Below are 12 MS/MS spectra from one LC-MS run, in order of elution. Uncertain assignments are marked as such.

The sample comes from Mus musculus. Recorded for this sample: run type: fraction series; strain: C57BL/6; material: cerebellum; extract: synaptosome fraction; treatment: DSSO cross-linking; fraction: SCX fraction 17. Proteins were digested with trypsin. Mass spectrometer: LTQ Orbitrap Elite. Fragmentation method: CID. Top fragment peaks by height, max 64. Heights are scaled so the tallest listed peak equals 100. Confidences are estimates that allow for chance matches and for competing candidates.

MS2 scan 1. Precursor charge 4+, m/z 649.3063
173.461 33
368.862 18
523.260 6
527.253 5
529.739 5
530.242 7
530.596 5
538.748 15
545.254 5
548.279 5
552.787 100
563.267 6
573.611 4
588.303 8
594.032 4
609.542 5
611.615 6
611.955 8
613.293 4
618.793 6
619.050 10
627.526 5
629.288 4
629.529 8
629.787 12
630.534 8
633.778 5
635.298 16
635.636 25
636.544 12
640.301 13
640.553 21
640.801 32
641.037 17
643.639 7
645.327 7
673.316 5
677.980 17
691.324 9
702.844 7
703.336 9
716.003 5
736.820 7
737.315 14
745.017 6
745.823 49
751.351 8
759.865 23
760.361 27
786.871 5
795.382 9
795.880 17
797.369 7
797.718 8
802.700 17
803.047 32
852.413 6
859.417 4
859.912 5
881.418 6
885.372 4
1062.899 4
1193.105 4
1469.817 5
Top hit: TSSSSLQADQANN[Deamidated]NAPGPRPGSGSHR, 0.80; else TSSSSLQADQAN[Deamidated]NNAPGPRPGSGSHR, 0.05
The site of the modification is ambiguous.
Measured neutral mass: 2593.196 Da
Ions assigned, taking the likeliest candidate:
368.862,y11(3+)
530.596,y16(3+)
545.254,b6-H2O
552.787,y11(2+)
563.267,b6
588.303,y12(2+)
611.615,y18(3+)
611.955,y18(3+) iso1
635.298,y19(3+)
635.636,y19(3+) iso1
645.327,y13(2+)
673.316,b7-H2O
677.980,y20(3+)
691.324,b7
702.844,y14(2+)
751.351,y15-NH3(2+)
759.865,y15(2+)
760.361,y15(2+) iso1
786.871,y16-NH3(2+)
795.382,y16(2+)
802.700,y24(3+)
859.417,y17(2+)
859.912,y17(2+) iso1

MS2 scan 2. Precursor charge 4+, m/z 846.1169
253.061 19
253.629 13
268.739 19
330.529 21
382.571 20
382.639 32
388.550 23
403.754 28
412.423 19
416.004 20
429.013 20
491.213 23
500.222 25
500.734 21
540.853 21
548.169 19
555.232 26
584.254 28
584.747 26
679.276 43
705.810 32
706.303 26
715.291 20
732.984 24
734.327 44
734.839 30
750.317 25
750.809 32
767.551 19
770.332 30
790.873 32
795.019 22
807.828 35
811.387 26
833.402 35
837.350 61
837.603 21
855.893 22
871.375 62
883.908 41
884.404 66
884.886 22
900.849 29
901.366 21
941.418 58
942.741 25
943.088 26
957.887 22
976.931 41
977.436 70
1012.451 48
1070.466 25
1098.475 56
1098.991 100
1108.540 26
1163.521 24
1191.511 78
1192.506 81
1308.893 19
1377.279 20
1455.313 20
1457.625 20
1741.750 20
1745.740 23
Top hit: SC[Carbamidomethyl]HAVSQTQGEGDAADGEIGSRDGPQTSNSSM[Oxidation]K with an M+1 precursor, 0.85; else SC[Carbamidomethyl]HAVSQTQGEGDAADGEIGSRDGP[Oxidation]QTSNSSMK with an M+1 precursor, 0.05
The site of the modification is ambiguous.
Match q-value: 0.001
Measured neutral mass: 3380.438 Da (M+1 peak)
Residues the ladder does not order: S1-V5, S6-Q7, G10-E11, G12-D13, G17-E18, S21-R22, D23-K33
Ions assigned, taking the likeliest candidate:
491.213,b9-H2O(2+)
500.222,b9(2+)
555.232,b5
584.254,y11(2+)
584.747,b11-NH3(2+)
679.276,b13(2+)
705.810,y13(2+)
734.327,y14(2+)
750.317,b15(2+)
770.332,b7
790.873,y15(2+)
807.828,b16(2+)
837.350,y25(3+)
871.375,b8
883.908,y17(2+)
884.404,y17(2+) iso1
900.849,b18(2+)
941.418,y18(2+)
942.741,y28(3+)
976.931,y19(2+)
977.436,y9-H2O
1012.451,y20(2+)
1098.475,y22(2+)
1191.511,y24(2+)

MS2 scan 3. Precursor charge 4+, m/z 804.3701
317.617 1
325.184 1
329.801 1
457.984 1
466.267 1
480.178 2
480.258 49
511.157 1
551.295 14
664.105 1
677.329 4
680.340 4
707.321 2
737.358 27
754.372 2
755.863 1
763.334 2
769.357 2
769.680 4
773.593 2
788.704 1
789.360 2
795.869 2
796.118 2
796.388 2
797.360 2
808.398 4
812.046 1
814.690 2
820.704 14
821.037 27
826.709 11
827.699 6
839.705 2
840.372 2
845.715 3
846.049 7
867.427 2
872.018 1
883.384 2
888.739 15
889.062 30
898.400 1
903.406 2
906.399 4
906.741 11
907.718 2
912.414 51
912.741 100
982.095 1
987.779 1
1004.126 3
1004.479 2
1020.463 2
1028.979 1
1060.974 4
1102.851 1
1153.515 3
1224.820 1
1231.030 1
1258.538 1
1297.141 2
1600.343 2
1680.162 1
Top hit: ERQTPERPTEEPGPQEEEGETAGEAPQVH, 0.90
Mass error: +2.1 ppm
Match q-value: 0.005
Measured neutral mass: 3213.451 Da
Specificity: one end was not made by the enzyme
Residues the ladder does not order: E1-E11, P12-G13, P14-E18, G19-E20, P26-V28
Ions assigned:
480.258,y4
551.295,y5
677.329,b11(2+)
680.340,y6
707.321,b18(3+)
737.358,y7
754.372,b13(2+)
769.357,b20(3+)
808.398,y8
826.709,b22(3+)
845.715,b23(3+)
846.049,b23(3+) iso1
888.739,b24(3+)
912.414,b25(3+)
912.741,b25(3+) iso1
1020.463,b28(3+)
1153.515,b20(2+)
1231.030,b22-NH3(2+)

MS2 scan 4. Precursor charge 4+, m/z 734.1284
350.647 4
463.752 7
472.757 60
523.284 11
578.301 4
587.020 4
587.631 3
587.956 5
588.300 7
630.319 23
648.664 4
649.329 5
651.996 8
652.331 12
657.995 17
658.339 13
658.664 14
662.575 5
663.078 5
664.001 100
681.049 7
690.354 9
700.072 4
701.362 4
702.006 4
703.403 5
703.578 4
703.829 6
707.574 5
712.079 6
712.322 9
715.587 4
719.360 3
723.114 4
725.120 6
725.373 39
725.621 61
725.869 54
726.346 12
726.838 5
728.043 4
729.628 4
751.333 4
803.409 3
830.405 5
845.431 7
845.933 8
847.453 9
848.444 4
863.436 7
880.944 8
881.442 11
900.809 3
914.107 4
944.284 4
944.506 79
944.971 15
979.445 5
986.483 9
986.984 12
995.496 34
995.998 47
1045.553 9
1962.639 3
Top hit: none found
Measured neutral mass: 2932.484 Da

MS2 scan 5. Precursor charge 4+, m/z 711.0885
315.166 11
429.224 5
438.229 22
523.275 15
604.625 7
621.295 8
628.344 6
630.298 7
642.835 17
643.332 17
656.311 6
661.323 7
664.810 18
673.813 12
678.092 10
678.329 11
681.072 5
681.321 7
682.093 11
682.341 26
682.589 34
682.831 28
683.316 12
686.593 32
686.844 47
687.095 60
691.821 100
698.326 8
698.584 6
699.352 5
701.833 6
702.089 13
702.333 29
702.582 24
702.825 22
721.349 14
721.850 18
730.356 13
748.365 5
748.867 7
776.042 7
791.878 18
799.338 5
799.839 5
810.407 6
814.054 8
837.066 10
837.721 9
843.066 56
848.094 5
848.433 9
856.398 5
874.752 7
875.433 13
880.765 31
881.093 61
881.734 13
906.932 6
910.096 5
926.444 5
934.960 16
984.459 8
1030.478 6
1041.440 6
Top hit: NSLSDDRLETQSLPSRS[Phospho]PPGTPNHR, 0.50; else NSLSDDRLETQSLPSRSPPGT[Phospho]PNHR, 0.25; else NSLSDDRLETQSLPS[Phospho]RSPPGTPNHR, 0.10
The site of the modification is ambiguous.
Measured neutral mass: 2840.325 Da
Ions assigned, taking the likeliest candidate:
315.166,b3
429.224,y8-H2O(2+)
438.229,y8(2+)
523.275,y4
604.625,y16(3+)
621.295,b11-H2O(2+)
630.298,b11(2+)
642.835,y12-H3PO4(2+)
643.332,y12-H3PO4(2+) iso1
656.311,b17(3+)
664.810,b12-H2O(2+)
673.813,b12(2+)
683.316,y12-NH3(2+)
686.593,prec-H3PO4(4+)
686.844,prec-H3PO4(4+) iso1
687.095,prec-H3PO4(4+) iso2
691.821,y12(2+)
721.349,b13-H2O(2+)
721.850,b13-NH3(2+)
730.356,b13(2+)
748.365,y13(2+)
748.867,y13(2+) iso1
791.878,y14(2+)
814.054,y21(3+)
843.066,y22(3+)
880.765,y23(3+)
881.093,y23(3+) iso1
934.960,b17-H3PO4(2+)
1030.478,b9

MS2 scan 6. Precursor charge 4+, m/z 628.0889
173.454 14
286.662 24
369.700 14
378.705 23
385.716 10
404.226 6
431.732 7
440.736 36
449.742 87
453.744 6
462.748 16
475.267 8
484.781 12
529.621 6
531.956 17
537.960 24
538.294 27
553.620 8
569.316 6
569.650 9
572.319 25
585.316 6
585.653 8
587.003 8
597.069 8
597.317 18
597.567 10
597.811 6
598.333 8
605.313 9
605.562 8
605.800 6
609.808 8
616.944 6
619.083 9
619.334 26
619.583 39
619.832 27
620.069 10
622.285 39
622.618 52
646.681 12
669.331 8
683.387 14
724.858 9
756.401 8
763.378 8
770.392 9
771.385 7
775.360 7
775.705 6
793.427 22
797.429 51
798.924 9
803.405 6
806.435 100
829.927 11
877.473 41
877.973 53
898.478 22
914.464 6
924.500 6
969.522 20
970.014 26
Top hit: ASRPLSASQPSLPHGVPAPSPAASAR, 0.90
Mass error: +2.7 ppm
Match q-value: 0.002
Measured neutral mass: 2508.326 Da
Residues the ladder does not order: A1-A7, P10-L12, P13-V16, P17-A18, P19-S20, A23-R26
Ions assigned:
286.662,y6(2+)
369.700,y8-H2O(2+)
378.705,y8(2+)
385.716,b8(2+)
404.226,y4
440.736,b9-H2O(2+)
449.742,b9(2+)
453.744,y10-H2O(2+)
462.748,y10(2+)
475.267,y5
537.960,y17(3+)
538.294,y17(3+) iso1
572.319,y6
585.316,b18(3+)
585.653,b18(3+) iso1
598.333,b12(2+)
646.681,b20(3+)
683.387,b7
756.401,y8
793.427,b16(2+)
797.429,y17-H2O(2+)
806.435,y17(2+)
877.473,b18(2+)
877.973,b18(2+) iso1
898.478,b9
924.500,y10
969.522,b20(2+)

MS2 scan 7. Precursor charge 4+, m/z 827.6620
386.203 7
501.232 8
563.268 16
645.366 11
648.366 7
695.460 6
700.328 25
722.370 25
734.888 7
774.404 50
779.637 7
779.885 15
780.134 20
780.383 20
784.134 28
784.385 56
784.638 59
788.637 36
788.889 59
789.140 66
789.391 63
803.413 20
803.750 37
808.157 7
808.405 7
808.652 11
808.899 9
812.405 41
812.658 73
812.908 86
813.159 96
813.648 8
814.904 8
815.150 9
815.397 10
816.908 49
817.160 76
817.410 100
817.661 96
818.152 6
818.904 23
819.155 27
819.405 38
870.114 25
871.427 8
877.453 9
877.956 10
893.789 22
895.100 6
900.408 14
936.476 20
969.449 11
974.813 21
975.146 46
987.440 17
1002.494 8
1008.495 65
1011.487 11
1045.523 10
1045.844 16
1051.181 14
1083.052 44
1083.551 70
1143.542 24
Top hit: [Carbamyl]-LQTDQAEASRPQWGTQGDFNTTHPRPVVK, 0.40
Measured neutral mass: 3306.619 Da
Ions assigned:
386.203,b3
501.232,b4
563.268,b10-H2O(2+)
648.366,y11(2+)
695.460,y6
700.328,b6
722.370,y19(3+)
774.404,y20(3+)
788.637,y28(4+)
788.889,y28(4+) iso1
789.140,y28(4+) iso2
789.391,y28(4+) iso3
803.413,y21(3+)
803.750,y21(3+) iso1
870.114,y23(3+)
877.453,y16(2+)
877.956,y16(2+) iso1
893.789,y24(3+)
900.408,b8
936.476,y25(3+)
974.813,y26(3+)
975.146,y26(3+) iso1
987.440,b9
1008.495,y27(3+)
1051.181,y28(3+)
1083.052,y19(2+)
1083.551,y19(2+) iso1
1143.542,b10

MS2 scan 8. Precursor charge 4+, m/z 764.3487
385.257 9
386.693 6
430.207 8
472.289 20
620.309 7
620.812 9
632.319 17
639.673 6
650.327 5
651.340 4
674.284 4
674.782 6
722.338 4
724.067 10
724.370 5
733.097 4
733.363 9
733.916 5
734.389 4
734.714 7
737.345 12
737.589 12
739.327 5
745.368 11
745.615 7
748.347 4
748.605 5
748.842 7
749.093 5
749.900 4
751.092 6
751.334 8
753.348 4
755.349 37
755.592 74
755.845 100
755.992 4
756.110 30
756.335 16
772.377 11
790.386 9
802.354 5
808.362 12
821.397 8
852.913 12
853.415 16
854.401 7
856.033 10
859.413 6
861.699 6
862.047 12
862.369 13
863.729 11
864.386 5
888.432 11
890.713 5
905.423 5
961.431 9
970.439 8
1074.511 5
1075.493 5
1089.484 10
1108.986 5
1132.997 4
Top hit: KYSDVEVPASVTGHSFASDGDS[Formyl]GTC[Carbamidomethyl]SPLR, 0.20; else KYSDVEVPASVTGHSFAS[Formyl]DGDSGTC[Carbamidomethyl]SPLR, 0.15
The site of the modification is ambiguous.
Measured neutral mass: 3053.366 Da
Ions assigned, taking the likeliest candidate:
385.257,y3
386.693,y7-H2O(2+)
472.289,y4
632.319,y5
722.338,b6
733.363,y6
772.377,y7-H2O
790.386,y7
808.362,b24(3+)
821.397,b7
852.913,b16(2+)
853.415,b16(2+) iso1
854.401,y25(3+)
861.699,b25(3+)
888.432,b17(2+)
890.713,b26(3+)
905.423,y8
1075.493,b21(2+)
1108.986,y22-NH3(2+)
1132.997,b22(2+)

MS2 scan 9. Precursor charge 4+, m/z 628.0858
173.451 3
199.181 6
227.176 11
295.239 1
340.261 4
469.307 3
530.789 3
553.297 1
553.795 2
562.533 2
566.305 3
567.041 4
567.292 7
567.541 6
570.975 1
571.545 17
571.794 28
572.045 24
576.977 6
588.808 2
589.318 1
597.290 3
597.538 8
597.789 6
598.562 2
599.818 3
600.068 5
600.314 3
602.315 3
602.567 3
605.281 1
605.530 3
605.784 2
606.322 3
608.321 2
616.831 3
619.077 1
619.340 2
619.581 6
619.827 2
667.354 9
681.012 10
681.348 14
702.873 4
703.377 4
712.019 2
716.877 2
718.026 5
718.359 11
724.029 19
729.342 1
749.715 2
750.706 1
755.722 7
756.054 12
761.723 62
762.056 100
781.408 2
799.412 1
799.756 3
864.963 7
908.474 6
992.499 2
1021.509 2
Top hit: LLLEN[Ammonia-loss]GASPNLATTAGHTPLHTAAR, 0.70
Measured neutral mass: 2508.314 Da
Ions assigned:
199.181,a2
227.176,b2
340.261,b3
469.307,b4
530.789,y10(2+)
566.305,y11(2+)
571.545,y23(4+)
571.794,y23(4+) iso1
572.045,y23(4+) iso2
576.977,y17(3+)
599.818,y24(4+)
600.068,y24(4+) iso1
600.314,y24(4+) iso2
608.321,y12-NH3(2+)
616.831,y12(2+)
667.354,y13(2+)
681.012,y21(3+)
681.348,y21(3+) iso1
702.873,y14(2+)
703.377,y14(2+) iso1
724.029,y22(3+)
761.723,y23(3+)
762.056,y23(3+) iso1
781.408,b8
799.412,y24(3+)
864.963,y17(2+)
908.474,y18(2+)
992.499,b10

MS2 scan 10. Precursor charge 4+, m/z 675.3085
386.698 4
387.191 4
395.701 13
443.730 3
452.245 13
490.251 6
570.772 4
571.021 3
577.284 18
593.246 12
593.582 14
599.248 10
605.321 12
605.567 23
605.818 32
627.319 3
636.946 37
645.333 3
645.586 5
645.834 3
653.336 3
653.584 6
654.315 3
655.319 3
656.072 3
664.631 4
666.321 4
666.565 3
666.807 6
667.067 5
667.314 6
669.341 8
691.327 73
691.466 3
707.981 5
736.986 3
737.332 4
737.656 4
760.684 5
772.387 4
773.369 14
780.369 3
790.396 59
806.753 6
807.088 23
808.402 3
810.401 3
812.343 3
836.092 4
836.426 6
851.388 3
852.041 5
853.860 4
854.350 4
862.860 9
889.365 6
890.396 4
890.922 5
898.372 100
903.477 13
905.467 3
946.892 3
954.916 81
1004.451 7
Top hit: TREMEQNN[Deamidated]GHYFDTAIVNSDLDK, 0.75; else TREMEQN[Deamidated]NGHYFDTAIVNSDLDK, 0.10
The site of the modification is ambiguous.
Measured neutral mass: 2697.205 Da
Ions assigned, taking the likeliest candidate:
386.698,y7-H2O(2+)
395.701,y7(2+)
443.730,y8-NH3(2+)
452.245,y8(2+)
490.251,y4
577.284,y5
599.248,b15(3+)
636.946,b16(3+)
669.341,y12(2+)
691.327,y6
707.981,b18(3+)
736.986,b19(3+)
772.387,y7-H2O
773.369,y7-NH3
790.396,y7
810.401,y14-H2O(2+)
812.343,b13(2+)
853.860,b14-H2O(2+)
854.350,b14-NH3(2+)
862.860,b14(2+)
889.365,b15-H2O(2+)
898.372,b15(2+)
903.477,y8
954.916,b16(2+)
1004.451,b17(2+)

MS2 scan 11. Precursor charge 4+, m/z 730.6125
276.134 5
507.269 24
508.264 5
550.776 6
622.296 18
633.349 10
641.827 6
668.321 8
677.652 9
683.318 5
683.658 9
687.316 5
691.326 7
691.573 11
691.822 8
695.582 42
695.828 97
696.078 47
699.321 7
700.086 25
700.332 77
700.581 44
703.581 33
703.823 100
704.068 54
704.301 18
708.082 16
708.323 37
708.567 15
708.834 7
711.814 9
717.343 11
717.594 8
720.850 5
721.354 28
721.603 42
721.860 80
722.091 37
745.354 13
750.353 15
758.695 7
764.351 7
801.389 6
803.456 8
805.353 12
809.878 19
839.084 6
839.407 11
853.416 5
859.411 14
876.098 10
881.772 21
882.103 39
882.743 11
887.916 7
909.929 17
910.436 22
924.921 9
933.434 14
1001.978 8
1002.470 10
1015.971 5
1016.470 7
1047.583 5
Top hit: FQELQRNPSTVEVFDLAQSNSEHSR with an M+1 precursor, 0.70
Measured neutral mass: 2918.421 Da (M+1 peak)
Ions assigned:
276.134,b2
507.269,b8(2+)
550.776,b9(2+)
622.296,y11(2+)
641.827,b11-H2O(2+)
668.321,y18(3+)
687.316,y12-NH3(2+)
695.828,y12(2+)
745.354,y13(2+)
809.878,y14(2+)
859.411,y15(2+)
881.772,y23(3+)
882.103,y23(3+) iso1
909.929,y16(2+)
910.436,y16(2+) iso1
1001.978,y18(2+)

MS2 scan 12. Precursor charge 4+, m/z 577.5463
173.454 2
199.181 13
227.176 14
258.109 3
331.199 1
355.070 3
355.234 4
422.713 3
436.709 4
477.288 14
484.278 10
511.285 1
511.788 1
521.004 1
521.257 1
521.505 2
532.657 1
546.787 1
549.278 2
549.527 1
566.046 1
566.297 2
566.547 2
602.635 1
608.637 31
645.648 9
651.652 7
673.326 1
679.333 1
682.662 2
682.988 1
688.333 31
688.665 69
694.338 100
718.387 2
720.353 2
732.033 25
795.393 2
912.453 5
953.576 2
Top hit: ILQEPHFQS[Formyl]LLETHDSVASK, 0.10; else ILQEPHFQSLLETHDS[Formyl]VASK, 0.10; else ILQEPHFQSLLETHDSVAS[Formyl]K, 0.10; else ILQEPHFQSLLET[Formyl]HDSVASK, 0.05
The site of the modification is ambiguous.
Measured neutral mass: 2306.156 Da
Ions assigned, taking the likeliest candidate:
199.181,a2
227.176,b2
258.109,int QE
355.234,b3
422.713,y8(2+)
484.278,b4
521.004,y18(4+)
521.257,y18(4+) iso1
521.505,y18(4+) iso2
549.278,y19(4+)
549.527,y19(4+) iso1
608.637,y16(3+)
651.652,y17(3+)
694.338,y18(3+)
718.387,b6
732.033,y19(3+)
795.393,y14(2+)
912.453,y16(2+)